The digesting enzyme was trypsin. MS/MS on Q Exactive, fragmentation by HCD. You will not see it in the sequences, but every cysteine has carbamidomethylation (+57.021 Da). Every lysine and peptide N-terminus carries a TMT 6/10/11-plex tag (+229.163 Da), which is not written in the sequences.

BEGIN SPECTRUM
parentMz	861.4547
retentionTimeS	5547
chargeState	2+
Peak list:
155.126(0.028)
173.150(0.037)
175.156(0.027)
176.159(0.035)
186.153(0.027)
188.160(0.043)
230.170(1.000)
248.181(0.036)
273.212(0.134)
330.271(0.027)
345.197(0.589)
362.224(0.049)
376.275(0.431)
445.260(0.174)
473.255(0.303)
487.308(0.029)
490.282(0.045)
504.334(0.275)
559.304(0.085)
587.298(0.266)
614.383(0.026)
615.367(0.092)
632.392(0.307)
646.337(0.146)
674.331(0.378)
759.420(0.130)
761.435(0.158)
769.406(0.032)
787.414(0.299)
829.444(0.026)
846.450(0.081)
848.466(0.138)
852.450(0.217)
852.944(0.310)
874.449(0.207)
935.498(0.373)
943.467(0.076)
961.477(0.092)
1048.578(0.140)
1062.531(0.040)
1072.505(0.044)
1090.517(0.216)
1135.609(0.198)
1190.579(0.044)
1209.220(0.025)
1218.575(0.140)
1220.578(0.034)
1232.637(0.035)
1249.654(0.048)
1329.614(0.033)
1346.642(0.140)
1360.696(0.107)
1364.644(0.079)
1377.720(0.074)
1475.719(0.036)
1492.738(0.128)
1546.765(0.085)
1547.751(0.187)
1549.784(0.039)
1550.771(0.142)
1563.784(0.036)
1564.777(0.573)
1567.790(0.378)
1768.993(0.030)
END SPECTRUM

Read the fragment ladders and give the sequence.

At charge 2+, a precursor m/z of 861.4547 gives a neutral mass of 1720.895 Da.

From a start of water plus a proton (19.018), the y ions read from the C-terminal end:
y1 376.275: +357.257 = K(+229.16)
y2 504.334: +128.059 = Q
y3 632.392: +128.058 = Q
y4 761.435: +129.043 = E
y5 848.466: +87.031 = S
y6 935.498: +87.032 = S
y7 1048.578: +113.080 = L/I
y8 1135.609: +87.031 = S
y9 1249.654: +114.045 = N
y10 1377.720: +128.066 = Q
MH+ minus the last y ion: 344.18 = D with the terminal +229.16

From the N-terminus, the b series, with one proton (1.007) as its origin:
b1 345.197: +344.190 = D with the terminal +229.16
b2 473.255: +128.058 = Q
b3 587.298: +114.043 = N
b4 674.331: +87.033 = S
b5 787.414: +113.083 = L/I
b6 874.449: +87.035 = S
b7 961.477: +87.028 = S
b8 1090.517: +129.040 = E
b9 1218.575: +128.058 = Q
b10 1346.642: +128.067 = Q
Beyond the last b ion, up to the whole peptide (MH+, less water): 357.25 = K(+229.16)

The matched peptide is DQNSLSSEQQK, calculated mass 1720.900 Da. The steps do not tell L from I, so the letters chosen there are not shown by the ladders.

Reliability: confident, 99%
Matched peaks: tag ion = 230.170, b1 = 345.197, y1 = 376.275, a2 = 445.260, b2 = 473.255, y2-NH3 = 487.308, y2 = 504.334, a3 = 559.304, b3 = 587.298, y3-H2O = 614.383, y3-NH3 = 615.367, y3 = 632.392, a4 = 646.337, b4 = 674.331, a5 = 759.420, y4 = 761.435, b5-H2O = 769.406, b5 = 787.414, a6 = 846.450, y5 = 848.466, p-H2O^2 = 852.450, p-NH3^2 = 852.944, b6 = 874.449, y6 = 935.498, b7-H2O = 943.467, b7 = 961.477, y7 = 1048.578, a8 = 1062.531, b8-H2O = 1072.505, b8 = 1090.517, y8 = 1135.609, a9 = 1190.579, b9 = 1218.575, y9-NH3 = 1232.637, y9 = 1249.654, b10-NH3 = 1329.614, b10 = 1346.642, y10-NH3 = 1360.696, y10 = 1377.720